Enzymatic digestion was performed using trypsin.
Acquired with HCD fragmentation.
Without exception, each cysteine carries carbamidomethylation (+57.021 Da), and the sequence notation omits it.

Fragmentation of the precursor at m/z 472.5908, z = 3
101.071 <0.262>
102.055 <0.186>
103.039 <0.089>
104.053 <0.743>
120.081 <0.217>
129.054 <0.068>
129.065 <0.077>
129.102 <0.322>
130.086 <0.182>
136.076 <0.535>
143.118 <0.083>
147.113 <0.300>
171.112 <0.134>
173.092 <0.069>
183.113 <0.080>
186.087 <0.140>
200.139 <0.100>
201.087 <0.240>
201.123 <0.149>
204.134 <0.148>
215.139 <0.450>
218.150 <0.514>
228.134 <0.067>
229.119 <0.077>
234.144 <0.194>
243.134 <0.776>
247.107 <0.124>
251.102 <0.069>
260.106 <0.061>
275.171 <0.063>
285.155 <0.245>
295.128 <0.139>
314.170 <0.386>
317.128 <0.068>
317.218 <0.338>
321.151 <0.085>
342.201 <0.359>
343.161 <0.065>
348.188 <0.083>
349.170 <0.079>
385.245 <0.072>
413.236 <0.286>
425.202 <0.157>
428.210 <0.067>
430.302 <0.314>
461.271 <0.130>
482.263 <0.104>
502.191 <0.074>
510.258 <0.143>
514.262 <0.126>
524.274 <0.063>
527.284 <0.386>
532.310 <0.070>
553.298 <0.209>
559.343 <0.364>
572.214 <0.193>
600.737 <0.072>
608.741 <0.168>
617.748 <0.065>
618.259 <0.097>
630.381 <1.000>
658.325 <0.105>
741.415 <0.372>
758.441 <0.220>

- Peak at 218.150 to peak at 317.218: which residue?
  Taking the difference yields 99.068, in agreement with valine (V), residue mass 99.068.

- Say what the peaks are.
  147.113: y1, 218.150: y2, 317.218: y3, 430.302: y4, 559.343: y5, 630.381: y6, 758.441: y7, 243.134: b2, 342.201: b3, 413.236: b4, 527.284: b5, 658.325: b6, 129.102: y1-H2O, 130.086: y1-NH3, 200.139: y2-H2O, 201.123: y2-NH3, 741.415: y7-NH3, 510.258: b5-NH3, 215.139: a2, 385.245: a4, 143.118: internal-VA-CO, 171.112: internal-VA, 173.092: internal-AE-CO, 186.087: internal-AN, 201.087: internal-AE, 229.119: internal-EV, 260.106: internal-MQ, 285.155: internal-VAN, 314.170: internal-AEL, 317.128: internal-ANM, 101.071: immonium Q, 102.055: immonium E, 104.053: immonium M

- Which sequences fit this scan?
  LEVANMQAELVAK
Posterior probability: 99%
Not ruled out: -

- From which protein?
  Apolipoprotein B-100 (APOB, P04114), residues 864 to 876.